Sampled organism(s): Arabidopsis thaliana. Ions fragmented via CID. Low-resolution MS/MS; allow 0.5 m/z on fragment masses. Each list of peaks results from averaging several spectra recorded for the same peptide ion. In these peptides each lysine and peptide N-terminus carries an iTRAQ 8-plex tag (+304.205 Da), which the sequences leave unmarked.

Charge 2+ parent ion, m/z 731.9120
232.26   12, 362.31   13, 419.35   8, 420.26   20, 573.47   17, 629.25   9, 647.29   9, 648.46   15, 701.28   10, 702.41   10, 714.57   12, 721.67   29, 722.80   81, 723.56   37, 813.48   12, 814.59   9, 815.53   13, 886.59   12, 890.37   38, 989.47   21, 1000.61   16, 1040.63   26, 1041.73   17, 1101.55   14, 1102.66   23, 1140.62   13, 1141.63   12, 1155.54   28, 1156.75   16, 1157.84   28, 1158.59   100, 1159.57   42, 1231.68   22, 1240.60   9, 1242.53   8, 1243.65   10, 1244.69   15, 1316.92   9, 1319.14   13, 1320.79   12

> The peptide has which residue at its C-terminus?
It is arginine (R).

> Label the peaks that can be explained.
232.26 → y(2) +GR
573.47 → y(5) +VLE
702.41 → y(6) +E
815.53 → y(7) +L
886.59 → y(8) +A
1000.61 → y(9) +N
1101.55 → y(10) +T
362.31 → b(1) +G
648.46 → b(4) +TNA
890.37 → b(6) +LE
1102.66 → b(8) +VL
1231.68 → b(9) +E
722.80 → prec-H2O^2

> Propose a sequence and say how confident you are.
* GTNALEVLEGR: 0.99

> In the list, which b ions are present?
b1, b4, b6, b8 and b9.

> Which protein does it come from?
Phragmoplastin DRP1E (DRP1E, Q9FNX5), residues 225 to 235.

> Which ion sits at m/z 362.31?
Identity of m/z 362.31: b(1) - the first residue (G), charge 1+.

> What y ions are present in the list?
y2, y5, y6, y7, y8, y9 and y10.